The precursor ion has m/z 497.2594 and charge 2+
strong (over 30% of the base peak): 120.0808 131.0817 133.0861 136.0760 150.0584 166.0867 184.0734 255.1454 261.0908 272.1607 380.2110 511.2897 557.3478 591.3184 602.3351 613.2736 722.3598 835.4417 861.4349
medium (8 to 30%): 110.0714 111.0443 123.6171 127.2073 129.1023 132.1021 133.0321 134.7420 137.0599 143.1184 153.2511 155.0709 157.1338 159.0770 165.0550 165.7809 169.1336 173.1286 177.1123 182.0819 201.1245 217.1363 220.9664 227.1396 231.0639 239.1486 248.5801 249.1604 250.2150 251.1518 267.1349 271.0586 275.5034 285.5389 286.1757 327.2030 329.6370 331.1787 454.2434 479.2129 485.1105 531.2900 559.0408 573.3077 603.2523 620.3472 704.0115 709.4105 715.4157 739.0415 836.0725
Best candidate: SALMKALEM - 99%
Modified residues: none
Molecular formula: C42H76N10O13S2
Matched intensity: 31%
Bond coverage: 7 of 8
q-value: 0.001
Source protein: Breast cancer anti-estrogen resistance protein 3 (BCAR3, O75815)
Position in protein: 648-656
Protein's organism: Homo sapiens
Observed mass: 992.504 Da
Residues whose order the peaks leave open: S1-A2
Annotation: 150.06 y(1), 591.32 y(5), 722.36 y(6), 835.44 y(7), 159.08 b(2), 272.16 b(3), 531.29 b(5), 602.34 b(6), 715.42 b(7), 261.09 y(2)-H2O, 573.31 y(5)-H2O, 131.08 a(2), 331.18 internal MKA

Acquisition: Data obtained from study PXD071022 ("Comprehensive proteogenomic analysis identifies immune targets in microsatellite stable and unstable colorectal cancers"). Sample species: Homo sapiens. Sample details: material: primary tumor tissue (colon); clinical group: colorectal adenocarcinoma; extract: HLA class I peptides (W6/32 immunoprecipitation). The peptides were measured without protease digestion. Acquisition was done on Orbitrap Ascend.